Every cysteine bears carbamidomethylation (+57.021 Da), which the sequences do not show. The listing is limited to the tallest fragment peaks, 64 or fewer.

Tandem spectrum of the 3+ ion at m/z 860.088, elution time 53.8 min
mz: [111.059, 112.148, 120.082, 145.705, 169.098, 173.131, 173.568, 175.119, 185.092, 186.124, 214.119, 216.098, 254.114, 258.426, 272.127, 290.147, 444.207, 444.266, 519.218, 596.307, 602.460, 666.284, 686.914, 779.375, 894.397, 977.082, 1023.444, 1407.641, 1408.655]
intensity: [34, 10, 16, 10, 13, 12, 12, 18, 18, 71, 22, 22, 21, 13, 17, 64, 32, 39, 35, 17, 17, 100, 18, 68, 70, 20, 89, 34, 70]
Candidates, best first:
1) NVNTALNTTQIPSSIEDIFNDDR selected as M+1 (probable, 90%)
Formula: C108H173N31O42
Calculated mass: 2576.2354 Da
Explained intensity: 77%
Bonds covered: 9 of 22
Protein: NEDD8-activating enzyme E1 regulatory subunit (NAE1, Q13564)
Species: Homo sapiens
Interpreted peaks: 666.284 -> y5+; 1023.444 -> y8+; 186.124 -> a2+; 894.397 -> y7+; 1408.655 -> y12+ isotope; 779.375 -> y6+; 290.147 -> y2+; 519.218 -> y4+; 1407.641 -> y12+; 216.098 -> internal NT; 214.119 -> b2+; 254.114 -> internal PSS-H2O; 185.092 -> internal PS; 175.119 -> y1+; 596.307 -> b6-NH3+; 272.127 -> internal PSS; 120.082 -> Imm-F

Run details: The sample was taken from Homo sapiens. Digest: trypsin. Fragmentation: HCD.